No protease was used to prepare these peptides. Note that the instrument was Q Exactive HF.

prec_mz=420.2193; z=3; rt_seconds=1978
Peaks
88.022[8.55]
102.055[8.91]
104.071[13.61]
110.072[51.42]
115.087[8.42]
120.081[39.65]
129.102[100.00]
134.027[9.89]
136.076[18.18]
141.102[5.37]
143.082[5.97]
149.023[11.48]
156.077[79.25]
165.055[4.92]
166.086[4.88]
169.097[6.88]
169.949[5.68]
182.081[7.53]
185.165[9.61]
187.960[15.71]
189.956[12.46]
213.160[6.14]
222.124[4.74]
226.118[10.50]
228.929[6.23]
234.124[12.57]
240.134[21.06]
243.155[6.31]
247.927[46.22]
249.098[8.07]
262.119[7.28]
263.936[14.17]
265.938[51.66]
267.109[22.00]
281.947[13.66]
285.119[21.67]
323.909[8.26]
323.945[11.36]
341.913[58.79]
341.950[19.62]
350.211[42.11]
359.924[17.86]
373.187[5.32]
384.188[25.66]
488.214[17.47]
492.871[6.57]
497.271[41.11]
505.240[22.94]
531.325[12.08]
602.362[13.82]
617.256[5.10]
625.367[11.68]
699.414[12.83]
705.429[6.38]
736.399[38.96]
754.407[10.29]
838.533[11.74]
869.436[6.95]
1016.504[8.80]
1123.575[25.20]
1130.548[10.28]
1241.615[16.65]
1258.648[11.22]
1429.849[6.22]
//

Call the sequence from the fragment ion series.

The precursor at m/z 420.2193 with charge 3+ has a neutral mass of 1257.636 Da.

y ladder, starting at 19.018 for water plus a proton, read from the C-terminus:
y1 156.077: +137.059 = H
y2 285.119: +129.042 = E
y3 384.188: +99.069 = V
y4 497.271: +113.083 = L/I
y5 625.367: +128.096 = K
y6 754.407: +129.040 = E
y7 869.436: +115.029 = D
y8 1016.504: +147.068 = F
y9 1130.548: +114.044 = N
What is left from the last y ion to MH+: 128.10 = K

The sequence assigned to this spectrum is KNFDEKLVEH, and its computed mass is 1257.635 Da. The steps do not tell L from I, so the letters chosen there are not shown by the ladders.

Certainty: 99%
Identified fragments:
| m/z | ion |
|---|---|
| 102.055 | immonium E |
| 110.072 | immonium H |
| 120.081 | immonium F |
| 156.077 | y1 |
| 226.118 | b2-NH3 |
| 240.134 | y4-H2O²⁺ |
| 267.109 | y2-H2O |
| 285.119 | y2 |
| 373.187 | b3-NH3 |
| 384.188 | y3 |
| 488.214 | b4-NH3 |
| 497.271 | y4 |
| 505.240 | b4 |
| 617.256 | b5-NH3 |
| 625.367 | y5 |
| 736.399 | y6-H2O |
| 754.407 | y6 |
| 869.436 | y7 |
| 1016.504 | y8 |
| 1130.548 | y9 |
| 1258.648 | prec |